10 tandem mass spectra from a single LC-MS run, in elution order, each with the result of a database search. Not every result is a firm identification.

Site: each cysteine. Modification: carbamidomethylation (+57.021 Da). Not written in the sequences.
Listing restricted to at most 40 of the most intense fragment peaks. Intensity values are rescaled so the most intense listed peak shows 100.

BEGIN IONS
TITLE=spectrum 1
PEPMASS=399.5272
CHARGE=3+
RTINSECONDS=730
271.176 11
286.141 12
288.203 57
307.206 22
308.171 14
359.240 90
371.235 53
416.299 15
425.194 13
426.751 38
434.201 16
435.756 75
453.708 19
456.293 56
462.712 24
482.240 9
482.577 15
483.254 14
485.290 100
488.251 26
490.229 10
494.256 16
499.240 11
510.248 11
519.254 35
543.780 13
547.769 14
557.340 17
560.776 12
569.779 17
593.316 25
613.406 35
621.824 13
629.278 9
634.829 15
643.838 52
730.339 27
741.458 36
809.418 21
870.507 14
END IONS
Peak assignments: 416.299 [y3 +IRK], 809.418 [y6 +DYD], 483.254 [y8^2 +GV]
Best match: ACGVDYDIRK
Assignment confidence: highly likely
Mods: only the fixed ones
Protein: NADH-quinone oxidoreductase subunit D (nuoD, Q1D8S7)
Observed mass: 1195.560 Da
Looks chimeric with: IGHTVEREDTPAIR/4 at m/z 399.21, with 288.203 [y2], 308.171 [b3], 359.240 [y3], 456.293 [y4], 557.340 [y5]

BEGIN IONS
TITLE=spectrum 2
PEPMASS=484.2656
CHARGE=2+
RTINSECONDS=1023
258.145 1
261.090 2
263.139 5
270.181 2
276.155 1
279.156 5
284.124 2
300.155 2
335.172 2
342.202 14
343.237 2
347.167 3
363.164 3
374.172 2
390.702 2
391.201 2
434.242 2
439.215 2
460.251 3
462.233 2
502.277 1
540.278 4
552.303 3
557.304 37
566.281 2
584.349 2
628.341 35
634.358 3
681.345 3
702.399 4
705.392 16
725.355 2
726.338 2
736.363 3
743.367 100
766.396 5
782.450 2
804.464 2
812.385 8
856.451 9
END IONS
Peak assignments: 343.237 [y3 +VPK], 634.358 [y6 +SGF], 705.392 [y7 +A], 804.464 [y8 +V], 263.139 [b2 +YV]
Best match: YVASGFVPK
Assignment confidence: highly likely
Mods: none
Observed mass: 966.517 Da

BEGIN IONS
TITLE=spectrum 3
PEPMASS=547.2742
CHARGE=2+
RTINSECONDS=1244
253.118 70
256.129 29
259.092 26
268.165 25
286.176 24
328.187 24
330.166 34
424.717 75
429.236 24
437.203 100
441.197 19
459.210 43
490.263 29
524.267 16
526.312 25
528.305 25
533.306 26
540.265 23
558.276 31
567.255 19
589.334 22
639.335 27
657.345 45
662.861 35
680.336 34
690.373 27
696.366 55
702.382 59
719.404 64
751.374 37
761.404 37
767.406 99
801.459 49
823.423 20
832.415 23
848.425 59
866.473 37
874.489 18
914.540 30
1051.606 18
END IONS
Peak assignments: 253.118 [y2 +AY], 437.203 [y4 +PS], 286.176 [b3 +VVS], 528.305 [b5 +LE], 657.345 [b6 +E], 268.165 [b3-18], 639.335 [b6-18], 823.423 [b8-18], 256.129 [int PSA], 330.166 [int SLE], 429.236 [int VSLE], 459.210 [int SLEE]
Best match: VVSLEEPSAY
Assignment confidence: highly likely
Mods: none
Protein: Immunity MXAN-0049 protein domain-containing protein (MXAN_2099, Q1DAJ6)
Observed mass: 1092.534 Da

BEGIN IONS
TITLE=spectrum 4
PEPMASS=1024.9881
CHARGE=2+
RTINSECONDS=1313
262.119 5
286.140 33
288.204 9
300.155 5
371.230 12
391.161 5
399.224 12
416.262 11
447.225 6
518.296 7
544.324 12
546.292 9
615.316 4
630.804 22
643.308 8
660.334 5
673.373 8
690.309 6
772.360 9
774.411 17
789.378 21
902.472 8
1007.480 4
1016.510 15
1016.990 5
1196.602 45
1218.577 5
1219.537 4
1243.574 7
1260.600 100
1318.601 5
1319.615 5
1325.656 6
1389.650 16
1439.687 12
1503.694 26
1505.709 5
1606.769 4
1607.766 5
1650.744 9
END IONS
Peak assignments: 288.204 [y2 +LR], 416.262 [y3 +Q], 544.324 [y4 +Q], 673.373 [y5 +E], 774.411 [y6 +T], 902.472 [y7 +Q], 1016.510 [y8 +N], 1260.600 [y10 +PM[Oxidation]], 630.804 [y10^2], 1389.650 [y11 +E], 1503.694 [y12 +N], 1650.744 [y13 +F], 286.140 [b3 +VAD], 399.224 [b4 +L], 546.292 [b5 +F], 660.334 [b6 +N], 789.378 [b7 +E], 1196.602 [y10-64], 1243.574 [y10-17], 1439.687 [y12-64], 643.308 [b6-17], 772.360 [b7-17], 371.230 [a4], 518.296 [a5], 262.119 [int FN], 300.155 [int ADL], 391.161 [int FNE], 447.225 [int ADLF]
Best match: VADLFNEPM[Oxidation]NQTEQQLR
Assignment confidence: almost certain
Mods: oxidation on M9
Observed mass: 2047.962 Da

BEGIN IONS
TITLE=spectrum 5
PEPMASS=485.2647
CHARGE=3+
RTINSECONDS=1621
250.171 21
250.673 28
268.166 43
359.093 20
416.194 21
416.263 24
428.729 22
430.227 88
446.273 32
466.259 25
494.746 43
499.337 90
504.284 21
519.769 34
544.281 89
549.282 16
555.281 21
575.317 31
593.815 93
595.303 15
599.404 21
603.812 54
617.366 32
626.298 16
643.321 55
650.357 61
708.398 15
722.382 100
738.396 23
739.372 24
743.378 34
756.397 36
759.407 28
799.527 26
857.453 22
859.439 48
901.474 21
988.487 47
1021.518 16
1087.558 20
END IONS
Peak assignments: 446.273 [y4], 575.317 [y5 +E], 722.382 [y6 +F], 859.439 [y7 +H], 430.227 [y7^2], 988.487 [y8 +E], 494.746 [y8^2], 1087.558 [y9 +V], 544.281 [y9^2], 593.815 [y10^2 +V], 650.357 [y11^2 +L], 466.259 [y12^3 +P], 268.166 [b3 +GPL]
Best match: GPLVVEHFESALR
Assignment confidence: almost certain
Mods: none
Observed mass: 1452.772 Da

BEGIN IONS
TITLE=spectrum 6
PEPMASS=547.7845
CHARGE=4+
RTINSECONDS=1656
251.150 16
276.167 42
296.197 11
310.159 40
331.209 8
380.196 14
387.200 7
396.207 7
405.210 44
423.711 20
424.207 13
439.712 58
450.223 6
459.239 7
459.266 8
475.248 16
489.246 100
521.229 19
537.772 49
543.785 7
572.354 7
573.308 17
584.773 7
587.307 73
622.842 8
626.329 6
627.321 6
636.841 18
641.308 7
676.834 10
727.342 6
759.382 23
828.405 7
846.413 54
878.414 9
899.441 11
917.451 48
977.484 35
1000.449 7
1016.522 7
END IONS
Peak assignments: 331.209 [y3 +VGR], 459.266 [y4 +Q], 572.354 [y5 +L], 1000.449 [b8], 584.773 [b10^2 +PA], 676.834 [b12^2 +LA]
Best match: EGYRDEHLPALAYTLQVGR
Assignment confidence: highly likely
Mods: none
Protein: Mixed type I polyketide synthase-peptide synthetase (MXAN_3933, Q1D5G0)
Observed mass: 2187.109 Da

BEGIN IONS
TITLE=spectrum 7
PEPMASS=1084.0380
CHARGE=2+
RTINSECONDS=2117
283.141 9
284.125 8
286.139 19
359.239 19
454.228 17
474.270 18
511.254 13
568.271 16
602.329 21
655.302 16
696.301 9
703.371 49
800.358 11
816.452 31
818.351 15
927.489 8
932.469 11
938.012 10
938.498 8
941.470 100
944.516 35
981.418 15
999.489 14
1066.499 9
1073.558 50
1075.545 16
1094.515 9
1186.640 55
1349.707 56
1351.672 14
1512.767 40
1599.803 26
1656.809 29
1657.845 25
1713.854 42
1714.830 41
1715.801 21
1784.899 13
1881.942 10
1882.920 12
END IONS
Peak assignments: 359.239 [y3 +IAR], 474.270 [y4 +D], 602.329 [y5 +Q], 703.371 [y6 +T], 816.452 [y7 +L], 944.516 [y8 +Q], 1073.558 [y9 +E], 1186.640 [y10 +L], 1349.707 [y11 +Y], 1512.767 [y12 +Y], 1599.803 [y13 +S], 1656.809 [y14 +G], 1713.854 [y15 +G], 1784.899 [y16 +A], 1881.942 [y17 +P], 941.470 [y17^2], 286.139 [b3 +VAD], 454.228 [b5 +PA], 511.254 [b6 +G], 568.271 [b7 +G], 655.302 [b8 +S], 981.418 [b10 +YY], 1094.515 [b11 +L], 927.489 [y8-17], 932.469 [y17-18^2], 800.358 [b9-18], 283.141 [int PAGG], 284.125 [int ADP]
Best match: VADPAGGSYYLEQLTQDIAR
Assignment confidence: almost certain
Mods: none
Observed mass: 2166.061 Da

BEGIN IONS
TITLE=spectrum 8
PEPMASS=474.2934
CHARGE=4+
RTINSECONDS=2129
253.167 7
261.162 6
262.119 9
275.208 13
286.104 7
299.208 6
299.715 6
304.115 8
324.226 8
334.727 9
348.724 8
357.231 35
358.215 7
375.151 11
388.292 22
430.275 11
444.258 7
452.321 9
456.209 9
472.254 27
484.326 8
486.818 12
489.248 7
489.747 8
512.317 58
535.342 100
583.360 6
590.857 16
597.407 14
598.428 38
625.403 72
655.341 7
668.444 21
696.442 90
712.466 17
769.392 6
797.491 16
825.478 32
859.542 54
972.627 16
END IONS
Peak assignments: 275.208 [y2 +KK], 388.292 [y3 +L], 598.428 [y5 +PL], 299.715 [y5^2], 712.466 [y6 +N], 859.542 [y7 +F], 430.275 [y7^2], 972.627 [y8 +L], 486.818 [y8^2], 535.342 [y9^2 +P], 357.231 [y9^3], 512.317 [b4], 625.403 [b5 +L], 696.442 [b6 +A], 348.724 [b6^2], 825.478 [b7 +E], 583.360 [b15^3], 590.857 [y10-18^2], 253.167 [b2-17], 484.326 [a4], 597.407 [a5], 668.444 [a6], 797.491 [a7], 261.162 [int LF], 262.119 [int FN], 324.226 [int PLL], 358.215 [int PLF], 452.321 [int PLLK], 472.254 [int PLFN]
Best match: LRLELAEPLFNPLLKK
Assignment confidence: almost certain
Mods: none
Observed mass: 1893.144 Da

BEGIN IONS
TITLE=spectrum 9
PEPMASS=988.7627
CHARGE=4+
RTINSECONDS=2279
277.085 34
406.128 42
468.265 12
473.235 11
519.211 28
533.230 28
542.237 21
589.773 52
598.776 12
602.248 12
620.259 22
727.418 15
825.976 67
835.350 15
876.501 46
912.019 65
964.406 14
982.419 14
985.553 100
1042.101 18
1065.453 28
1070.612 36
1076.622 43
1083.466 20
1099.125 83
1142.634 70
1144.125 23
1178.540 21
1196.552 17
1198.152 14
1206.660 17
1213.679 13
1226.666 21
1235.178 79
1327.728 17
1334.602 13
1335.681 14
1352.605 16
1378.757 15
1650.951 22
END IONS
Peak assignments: 468.265 [y4], 1076.622 [y10], 1213.679 [y11 +H], 1327.728 [y12 +N], 1650.951 [y15 +PII], 825.976 [y15^2], 876.501 [y16^2 +T], 912.019 [y17^2 +A], 985.553 [y18^2 +F], 1042.101 [y19^2 +L], 1070.612 [y20^2 +G], 1099.125 [y21^2 +G], 1142.634 [y22^2 +S], 1206.660 [y23^2 +Q], 1235.178 [y24^2 +G], 1378.757 [y27^2 +SSL], 277.085 [b2 +M[Oxidation]E], 406.128 [b3 +E], 519.211 [b4 +L], 620.259 [b5 +T], 835.350 [b8 +GGT], 982.419 [b9 +F], 1083.466 [b10 +T], 1196.552 [b11 +I], 1198.152 [y23-17^2], 1226.666 [y24-17^2], 602.248 [b5-18], 964.406 [b9-18], 1065.453 [b10-18], 1178.540 [b11-18], 1352.605 [b13-18]
Best match: M[Oxidation]EELTGGTFTISSLGQSGGLFATPIINHPEVGILGVHR
Assignment confidence: almost certain
Mods: oxidation on M1
Observed mass: 3951.022 Da

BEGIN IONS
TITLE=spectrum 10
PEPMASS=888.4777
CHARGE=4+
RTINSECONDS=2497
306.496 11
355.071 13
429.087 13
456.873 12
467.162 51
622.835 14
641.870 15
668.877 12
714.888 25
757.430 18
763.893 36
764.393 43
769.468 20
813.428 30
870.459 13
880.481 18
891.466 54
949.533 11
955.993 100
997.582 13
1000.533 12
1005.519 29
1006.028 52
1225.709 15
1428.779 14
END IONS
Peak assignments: 763.893 [y15^2], 813.428 [y16^2 +V], 891.466 [y18^2 +GV], 955.993 [y19^2 +E], 1005.519 [y20^2 +V], 769.468 [b7], 1428.779 [b13], 714.888 [b13^2], 764.393 [y15^2 13C], 1006.028 [y20^2 13C]
Best match: VRPFGLVVQLDGM[Oxidation]LVEGVVPADALSGGPFRPDAR
Assignment confidence: about even
Observed mass: 3549.882 Da

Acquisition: The specimen is from Myxococcus xanthus. The sample: material: cells; treatment: biotin 100 µM and cephalexin 35 µg/ml; time: 4 h; medium: 1% CTT liquid medium; extract: streptavidin enrichment of biotinylated proteins, on-bead tryptic digest. Digestion protease: trypsin. The mass spectrometer used was Orbitrap Exploris 480, with HCD as the fragmentation method.